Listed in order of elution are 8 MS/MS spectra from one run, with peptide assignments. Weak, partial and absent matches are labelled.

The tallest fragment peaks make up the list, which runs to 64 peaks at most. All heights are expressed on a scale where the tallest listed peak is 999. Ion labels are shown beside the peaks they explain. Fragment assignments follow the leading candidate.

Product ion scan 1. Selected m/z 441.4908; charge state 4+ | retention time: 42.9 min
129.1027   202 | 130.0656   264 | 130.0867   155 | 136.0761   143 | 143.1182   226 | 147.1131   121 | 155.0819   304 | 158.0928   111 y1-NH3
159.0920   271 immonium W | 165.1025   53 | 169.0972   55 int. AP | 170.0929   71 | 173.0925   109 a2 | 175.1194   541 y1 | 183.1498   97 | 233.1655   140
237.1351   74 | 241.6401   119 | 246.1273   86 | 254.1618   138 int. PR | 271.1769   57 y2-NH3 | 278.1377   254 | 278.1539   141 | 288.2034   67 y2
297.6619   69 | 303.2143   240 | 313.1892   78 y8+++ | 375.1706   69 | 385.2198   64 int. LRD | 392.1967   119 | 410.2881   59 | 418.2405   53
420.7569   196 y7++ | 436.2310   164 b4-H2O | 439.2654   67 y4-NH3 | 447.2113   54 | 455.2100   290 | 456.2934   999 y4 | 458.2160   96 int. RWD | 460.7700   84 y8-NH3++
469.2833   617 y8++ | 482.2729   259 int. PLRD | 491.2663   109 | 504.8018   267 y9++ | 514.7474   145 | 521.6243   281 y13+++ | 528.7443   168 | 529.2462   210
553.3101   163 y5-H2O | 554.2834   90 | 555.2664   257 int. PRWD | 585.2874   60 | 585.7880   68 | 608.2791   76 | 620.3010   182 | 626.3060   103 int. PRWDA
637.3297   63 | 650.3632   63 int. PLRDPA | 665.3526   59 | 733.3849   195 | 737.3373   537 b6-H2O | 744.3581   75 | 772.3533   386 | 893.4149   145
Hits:
* EAPRWDAPLRDPALR	high
Taxon: Homo sapiens
Precursor neutral mass: 1761.934 Da
Another precursor seems to contribute: AVLFC[Carbamidomethyl]LSDDKR [z=3] - y2 (303.2143); y3 (418.2405); y5 (620.3010); y6 (733.3849); y7 (893.4149)

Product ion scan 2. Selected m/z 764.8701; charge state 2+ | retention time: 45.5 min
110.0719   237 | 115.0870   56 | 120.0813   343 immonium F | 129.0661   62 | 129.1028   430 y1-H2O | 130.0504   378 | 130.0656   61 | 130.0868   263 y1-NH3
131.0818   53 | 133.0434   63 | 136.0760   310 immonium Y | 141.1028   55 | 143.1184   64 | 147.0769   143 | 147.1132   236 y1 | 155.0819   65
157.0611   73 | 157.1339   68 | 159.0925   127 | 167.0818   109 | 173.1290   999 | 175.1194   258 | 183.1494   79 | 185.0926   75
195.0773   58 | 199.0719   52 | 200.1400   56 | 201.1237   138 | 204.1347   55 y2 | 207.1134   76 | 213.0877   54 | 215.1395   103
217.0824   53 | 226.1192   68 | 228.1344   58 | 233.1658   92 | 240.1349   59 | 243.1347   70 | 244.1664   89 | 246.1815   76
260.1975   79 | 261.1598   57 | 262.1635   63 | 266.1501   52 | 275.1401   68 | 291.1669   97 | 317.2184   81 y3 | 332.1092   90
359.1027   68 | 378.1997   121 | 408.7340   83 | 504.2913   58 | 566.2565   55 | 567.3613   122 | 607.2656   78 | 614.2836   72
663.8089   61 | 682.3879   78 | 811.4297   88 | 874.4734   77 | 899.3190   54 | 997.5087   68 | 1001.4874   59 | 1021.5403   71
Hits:
* EGLDYRDFESLGK	fairly high
Taxon: Homo sapiens
Precursor neutral mass: 1527.726 Da

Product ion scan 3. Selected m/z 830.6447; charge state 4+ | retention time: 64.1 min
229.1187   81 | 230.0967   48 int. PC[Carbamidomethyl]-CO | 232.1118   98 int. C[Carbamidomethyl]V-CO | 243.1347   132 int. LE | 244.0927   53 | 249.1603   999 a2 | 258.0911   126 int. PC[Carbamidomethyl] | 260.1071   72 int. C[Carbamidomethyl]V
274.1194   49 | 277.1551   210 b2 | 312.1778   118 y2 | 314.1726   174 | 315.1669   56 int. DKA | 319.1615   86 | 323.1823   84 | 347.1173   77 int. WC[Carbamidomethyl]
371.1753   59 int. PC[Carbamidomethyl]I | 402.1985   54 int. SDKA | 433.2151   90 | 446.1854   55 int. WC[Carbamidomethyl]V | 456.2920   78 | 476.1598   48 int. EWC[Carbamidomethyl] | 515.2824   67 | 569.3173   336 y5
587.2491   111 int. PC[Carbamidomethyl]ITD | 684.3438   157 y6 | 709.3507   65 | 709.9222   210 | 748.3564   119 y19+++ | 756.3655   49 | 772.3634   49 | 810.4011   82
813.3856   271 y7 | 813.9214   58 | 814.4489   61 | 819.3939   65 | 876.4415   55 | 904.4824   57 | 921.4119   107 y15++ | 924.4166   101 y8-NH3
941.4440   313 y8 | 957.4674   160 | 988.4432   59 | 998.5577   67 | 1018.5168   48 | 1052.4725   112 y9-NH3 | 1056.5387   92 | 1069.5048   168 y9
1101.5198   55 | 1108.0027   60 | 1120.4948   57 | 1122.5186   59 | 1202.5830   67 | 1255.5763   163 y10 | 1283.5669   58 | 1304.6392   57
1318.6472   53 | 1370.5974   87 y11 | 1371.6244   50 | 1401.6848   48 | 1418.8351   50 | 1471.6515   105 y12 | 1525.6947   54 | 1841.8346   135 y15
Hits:
* YILEWC[Carbamidomethyl]VLSDKAPC[Carbamidomethyl]ITDWQQEDGTVHR	fairly high
Taxon: Homo sapiens
Precursor neutral mass: 3318.550 Da

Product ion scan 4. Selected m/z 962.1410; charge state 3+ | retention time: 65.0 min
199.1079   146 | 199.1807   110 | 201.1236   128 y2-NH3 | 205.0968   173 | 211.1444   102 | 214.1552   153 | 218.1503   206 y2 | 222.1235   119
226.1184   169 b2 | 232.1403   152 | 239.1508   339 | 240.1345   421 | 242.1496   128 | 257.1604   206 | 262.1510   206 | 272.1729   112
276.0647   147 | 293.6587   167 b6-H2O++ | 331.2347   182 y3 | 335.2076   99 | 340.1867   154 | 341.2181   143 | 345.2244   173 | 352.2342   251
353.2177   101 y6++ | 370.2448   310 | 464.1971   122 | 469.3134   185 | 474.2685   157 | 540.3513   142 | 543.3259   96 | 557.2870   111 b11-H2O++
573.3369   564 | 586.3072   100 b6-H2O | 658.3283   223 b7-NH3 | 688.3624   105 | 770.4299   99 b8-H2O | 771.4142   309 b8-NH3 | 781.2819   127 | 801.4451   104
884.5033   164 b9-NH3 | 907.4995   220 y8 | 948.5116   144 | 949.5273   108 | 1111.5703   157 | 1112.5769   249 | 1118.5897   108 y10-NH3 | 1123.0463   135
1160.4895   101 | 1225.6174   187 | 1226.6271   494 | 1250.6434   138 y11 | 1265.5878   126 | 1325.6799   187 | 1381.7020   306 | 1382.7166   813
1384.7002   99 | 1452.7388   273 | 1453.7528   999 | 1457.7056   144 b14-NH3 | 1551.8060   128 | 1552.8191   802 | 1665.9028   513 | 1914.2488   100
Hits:
* QPAAVHALIDDTQNC[Carbamidomethyl]DDIAMNFIIAK	low
Precursor neutral mass: 2883.401 Da
Another precursor seems to contribute: KQIVAGVNYFLDVELGR [z=2] - y2 (232.1403); b2 (257.1604); y3 (345.2244); b3 (370.2448); b4 (469.3134); y4 (474.2685); b5 (540.3513); y5 (573.3369); y6 (688.3624); y7 (801.4451); y8 (948.5116); y9 (1111.5703); y10 (1225.6174); y12 (1381.7020); y13 (1452.7388); y14 (1551.8060)

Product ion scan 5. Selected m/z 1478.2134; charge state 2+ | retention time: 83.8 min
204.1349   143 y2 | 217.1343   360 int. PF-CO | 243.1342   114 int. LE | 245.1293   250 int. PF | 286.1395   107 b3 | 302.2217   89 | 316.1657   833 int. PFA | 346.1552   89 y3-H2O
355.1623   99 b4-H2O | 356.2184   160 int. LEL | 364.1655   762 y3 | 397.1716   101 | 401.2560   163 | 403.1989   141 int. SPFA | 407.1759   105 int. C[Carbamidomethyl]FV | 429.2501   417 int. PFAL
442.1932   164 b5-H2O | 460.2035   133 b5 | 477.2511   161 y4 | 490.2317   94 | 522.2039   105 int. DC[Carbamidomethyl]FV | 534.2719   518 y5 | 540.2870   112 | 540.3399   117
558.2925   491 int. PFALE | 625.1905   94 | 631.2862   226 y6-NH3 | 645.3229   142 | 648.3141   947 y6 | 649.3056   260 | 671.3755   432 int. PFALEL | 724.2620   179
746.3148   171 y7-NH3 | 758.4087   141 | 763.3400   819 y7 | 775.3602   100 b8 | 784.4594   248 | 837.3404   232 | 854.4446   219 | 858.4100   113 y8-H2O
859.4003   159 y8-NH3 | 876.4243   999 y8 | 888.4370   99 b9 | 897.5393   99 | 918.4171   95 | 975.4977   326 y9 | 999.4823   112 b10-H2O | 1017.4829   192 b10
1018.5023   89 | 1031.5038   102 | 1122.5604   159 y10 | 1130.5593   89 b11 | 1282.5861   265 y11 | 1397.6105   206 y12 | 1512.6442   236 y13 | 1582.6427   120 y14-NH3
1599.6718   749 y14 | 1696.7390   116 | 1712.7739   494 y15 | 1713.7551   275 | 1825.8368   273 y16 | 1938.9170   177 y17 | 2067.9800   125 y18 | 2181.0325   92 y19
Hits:
* VADSSPFALELLISDDC[Carbamidomethyl]FVLDNGLC[Carbamidomethyl]GK	high
Taxon: Homo sapiens
Precursor neutral mass: 2954.412 Da

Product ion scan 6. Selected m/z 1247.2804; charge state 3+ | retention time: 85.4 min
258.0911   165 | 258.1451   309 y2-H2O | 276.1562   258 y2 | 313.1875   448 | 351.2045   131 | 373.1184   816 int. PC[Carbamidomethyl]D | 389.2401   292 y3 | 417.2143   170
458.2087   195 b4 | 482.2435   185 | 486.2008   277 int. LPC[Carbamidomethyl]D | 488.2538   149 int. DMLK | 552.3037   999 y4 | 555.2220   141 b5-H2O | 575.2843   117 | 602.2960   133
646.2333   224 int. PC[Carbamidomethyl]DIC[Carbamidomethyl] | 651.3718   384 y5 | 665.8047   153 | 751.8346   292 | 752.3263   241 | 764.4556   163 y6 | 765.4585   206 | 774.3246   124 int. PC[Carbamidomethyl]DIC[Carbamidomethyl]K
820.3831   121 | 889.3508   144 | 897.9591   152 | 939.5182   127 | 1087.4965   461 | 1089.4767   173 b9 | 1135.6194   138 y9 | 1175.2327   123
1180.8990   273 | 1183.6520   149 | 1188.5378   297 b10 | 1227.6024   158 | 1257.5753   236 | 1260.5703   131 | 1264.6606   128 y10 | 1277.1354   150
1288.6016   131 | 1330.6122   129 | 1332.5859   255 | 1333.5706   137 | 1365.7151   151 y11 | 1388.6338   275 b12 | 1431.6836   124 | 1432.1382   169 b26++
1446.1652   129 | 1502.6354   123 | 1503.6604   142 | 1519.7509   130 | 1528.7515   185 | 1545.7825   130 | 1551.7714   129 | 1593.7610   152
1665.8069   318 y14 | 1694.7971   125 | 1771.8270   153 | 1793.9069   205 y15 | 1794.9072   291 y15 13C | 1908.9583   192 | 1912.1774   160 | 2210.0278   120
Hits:
* SLPC[Carbamidomethyl]DIC[Carbamidomethyl]KDVVTAAGDMLKDNATEEEILVYLEK	fairly high
Taxon: Homo sapiens
Precursor neutral mass: 3738.819 Da

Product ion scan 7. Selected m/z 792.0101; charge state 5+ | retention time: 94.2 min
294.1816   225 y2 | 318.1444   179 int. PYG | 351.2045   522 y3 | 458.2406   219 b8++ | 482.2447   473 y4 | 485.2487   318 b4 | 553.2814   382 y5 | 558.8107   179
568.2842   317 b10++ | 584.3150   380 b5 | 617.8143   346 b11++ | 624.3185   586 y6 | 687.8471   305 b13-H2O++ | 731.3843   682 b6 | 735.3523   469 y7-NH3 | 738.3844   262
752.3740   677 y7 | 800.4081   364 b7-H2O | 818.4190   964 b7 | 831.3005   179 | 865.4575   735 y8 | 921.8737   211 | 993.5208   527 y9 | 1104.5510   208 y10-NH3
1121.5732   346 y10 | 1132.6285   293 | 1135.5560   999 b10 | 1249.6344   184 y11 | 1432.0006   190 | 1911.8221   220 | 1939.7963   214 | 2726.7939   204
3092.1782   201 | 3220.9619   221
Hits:
* DRNVVFSPYGVASVLAMLQLTTGGETQQQIQAAMGFK	fairly high
Taxon: Homo sapiens
Precursor neutral mass: 3955.014 Da

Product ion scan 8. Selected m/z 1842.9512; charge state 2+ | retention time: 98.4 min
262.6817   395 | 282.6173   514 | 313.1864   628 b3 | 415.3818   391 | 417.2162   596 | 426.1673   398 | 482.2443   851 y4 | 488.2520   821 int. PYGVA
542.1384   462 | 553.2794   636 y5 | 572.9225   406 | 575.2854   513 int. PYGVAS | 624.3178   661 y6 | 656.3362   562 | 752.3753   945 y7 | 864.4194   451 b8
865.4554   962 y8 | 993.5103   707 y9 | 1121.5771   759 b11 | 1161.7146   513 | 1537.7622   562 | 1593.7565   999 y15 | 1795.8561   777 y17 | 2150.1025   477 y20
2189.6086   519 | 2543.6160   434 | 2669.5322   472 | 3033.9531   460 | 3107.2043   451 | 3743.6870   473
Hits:
* NVVFSPYGVASVLAMLQLTTGGETQQQIQAAMGFK	fairly high
Taxon: Homo sapiens
Precursor neutral mass: 3683.888 Da

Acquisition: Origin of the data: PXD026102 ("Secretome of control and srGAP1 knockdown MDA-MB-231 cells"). Origin (species): Homo sapiens. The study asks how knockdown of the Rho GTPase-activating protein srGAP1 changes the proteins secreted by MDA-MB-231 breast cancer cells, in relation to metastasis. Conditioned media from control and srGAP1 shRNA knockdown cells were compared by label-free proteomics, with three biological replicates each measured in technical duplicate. Experimental condition: strain: MDA-MB-231; material: conditioned medium (secretome); health: breast cancer; time: 48 h conditioning. Proteins were cut into peptides with trypsin. The mass spectrometer used for acquisition was Q Exactive HF.